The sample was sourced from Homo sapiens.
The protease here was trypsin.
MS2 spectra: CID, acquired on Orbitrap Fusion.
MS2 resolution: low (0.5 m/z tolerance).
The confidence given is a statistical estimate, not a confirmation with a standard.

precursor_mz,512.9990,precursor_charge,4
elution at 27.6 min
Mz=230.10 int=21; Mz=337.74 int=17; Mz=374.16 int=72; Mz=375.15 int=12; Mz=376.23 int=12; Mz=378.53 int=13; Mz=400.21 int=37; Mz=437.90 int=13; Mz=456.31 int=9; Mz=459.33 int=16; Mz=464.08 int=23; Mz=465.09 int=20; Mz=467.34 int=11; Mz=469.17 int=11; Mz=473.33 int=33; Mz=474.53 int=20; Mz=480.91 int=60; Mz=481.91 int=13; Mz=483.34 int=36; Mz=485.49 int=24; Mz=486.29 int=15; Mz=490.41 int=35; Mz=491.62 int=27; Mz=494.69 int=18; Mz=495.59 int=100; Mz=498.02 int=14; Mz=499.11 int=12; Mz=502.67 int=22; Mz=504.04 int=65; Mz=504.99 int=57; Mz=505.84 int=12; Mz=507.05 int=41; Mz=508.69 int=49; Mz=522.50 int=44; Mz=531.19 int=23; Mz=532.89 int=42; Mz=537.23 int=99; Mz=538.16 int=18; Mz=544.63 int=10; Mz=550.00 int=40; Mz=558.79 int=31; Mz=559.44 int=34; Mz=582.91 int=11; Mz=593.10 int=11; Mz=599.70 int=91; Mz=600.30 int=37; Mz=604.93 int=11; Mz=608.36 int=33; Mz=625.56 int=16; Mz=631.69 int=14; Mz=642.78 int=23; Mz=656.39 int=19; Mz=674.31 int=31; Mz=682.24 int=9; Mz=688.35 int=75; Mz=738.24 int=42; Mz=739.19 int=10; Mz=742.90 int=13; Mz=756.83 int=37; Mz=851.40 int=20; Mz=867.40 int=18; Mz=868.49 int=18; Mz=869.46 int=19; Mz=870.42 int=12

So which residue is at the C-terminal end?
The residue is arginine (R).

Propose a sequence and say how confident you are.
[TMT6plex]-AYC[Carbamidomethyl]NIHQVC[Carbamidomethyl]HYAQR, very strong

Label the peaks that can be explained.
337.74: y5(2+); 374.16: y3; 375.15: y3 isotope; 400.21: y9(3+); 464.08: b2; 467.34: y7(2+); 494.69: b6(2+); 508.69: precursor-H2O(4+); 531.19: y8(2+); 537.23: y4; 538.16: y4 isotope; 558.79: b7(2+); 599.70: y9(2+); 608.36: b8(2+); 674.31: y5; 688.35: b9(2+); 738.24: b4; 739.19: b4 isotope; 756.83: b10(2+); 851.40: b5

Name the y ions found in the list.
y3, y4, y5, y7, y8 and y9.